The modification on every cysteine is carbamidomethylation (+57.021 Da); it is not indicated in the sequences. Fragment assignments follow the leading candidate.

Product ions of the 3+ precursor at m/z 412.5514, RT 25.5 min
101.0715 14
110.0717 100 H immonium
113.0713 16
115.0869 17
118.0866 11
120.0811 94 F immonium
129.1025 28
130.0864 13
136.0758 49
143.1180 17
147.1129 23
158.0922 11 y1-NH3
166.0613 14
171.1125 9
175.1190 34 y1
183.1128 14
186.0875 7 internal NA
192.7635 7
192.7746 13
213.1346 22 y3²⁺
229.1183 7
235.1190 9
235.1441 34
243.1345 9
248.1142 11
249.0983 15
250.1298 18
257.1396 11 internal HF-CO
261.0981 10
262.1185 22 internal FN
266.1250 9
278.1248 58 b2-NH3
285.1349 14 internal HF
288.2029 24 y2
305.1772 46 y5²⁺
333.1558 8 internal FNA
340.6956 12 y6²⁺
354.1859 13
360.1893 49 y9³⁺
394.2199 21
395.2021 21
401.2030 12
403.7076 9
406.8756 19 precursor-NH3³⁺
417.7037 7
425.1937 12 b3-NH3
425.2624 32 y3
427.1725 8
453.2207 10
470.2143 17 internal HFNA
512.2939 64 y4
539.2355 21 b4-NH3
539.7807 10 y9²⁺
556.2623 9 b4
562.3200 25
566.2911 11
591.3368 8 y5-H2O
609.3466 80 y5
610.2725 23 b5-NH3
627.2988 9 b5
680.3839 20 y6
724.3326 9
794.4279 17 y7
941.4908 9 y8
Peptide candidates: {"R(+0.98)HFNAPSHIR": 0.99}
Mods: citrullination on R1; Formula: C54H82N20O14; Calculated mass: 1234.6319 Da; Mass error: +0.3 ppm; Cleavages seen: 9 of 9; Protein's organism: Homo sapiens

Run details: Biological source: Homo sapiens. The sample: material: saliva; clinical group: healthy; fraction: 6. The digesting enzyme was trypsin. Fragmentation technique: HCD.